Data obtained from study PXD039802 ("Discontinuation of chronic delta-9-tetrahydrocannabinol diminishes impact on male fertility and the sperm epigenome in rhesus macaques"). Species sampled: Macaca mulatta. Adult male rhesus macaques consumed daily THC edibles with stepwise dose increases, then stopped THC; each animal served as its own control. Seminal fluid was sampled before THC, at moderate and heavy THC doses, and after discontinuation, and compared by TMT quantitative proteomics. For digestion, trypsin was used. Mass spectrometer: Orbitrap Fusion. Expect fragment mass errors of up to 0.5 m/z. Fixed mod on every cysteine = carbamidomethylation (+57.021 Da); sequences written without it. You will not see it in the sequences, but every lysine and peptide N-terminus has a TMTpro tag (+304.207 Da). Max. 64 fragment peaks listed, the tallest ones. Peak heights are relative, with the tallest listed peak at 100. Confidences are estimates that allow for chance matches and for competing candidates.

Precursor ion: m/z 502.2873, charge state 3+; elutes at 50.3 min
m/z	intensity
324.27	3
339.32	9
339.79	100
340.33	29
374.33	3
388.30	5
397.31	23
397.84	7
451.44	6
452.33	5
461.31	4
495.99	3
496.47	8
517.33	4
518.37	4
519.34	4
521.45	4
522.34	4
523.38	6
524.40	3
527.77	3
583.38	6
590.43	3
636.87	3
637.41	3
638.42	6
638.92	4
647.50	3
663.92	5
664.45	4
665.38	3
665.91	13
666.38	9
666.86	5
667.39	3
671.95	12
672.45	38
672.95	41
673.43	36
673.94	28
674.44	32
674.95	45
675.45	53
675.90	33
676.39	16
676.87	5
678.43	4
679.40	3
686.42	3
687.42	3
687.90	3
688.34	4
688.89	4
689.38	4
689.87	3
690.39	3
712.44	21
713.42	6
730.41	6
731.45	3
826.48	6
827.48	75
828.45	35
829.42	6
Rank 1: FMEDAKR
Conf.: fairly confident, 95%
PTMs: only the fixed ones
Chemical formula: C54[13C]14H111N13[15N]4O18S
Precursor error: +2.4 ppm
Bonds covered: 4 of 6
Fragment ions: 339.79 = y(3) 2+; 397.31 = y(4) 2+; 583.38 = b(2); 665.91 = b(6) 2+; 678.43 = y(3); 712.44 = b(3); 713.42 = b(3) 13C; 827.48 = b(4); 828.45 = b(4) 13C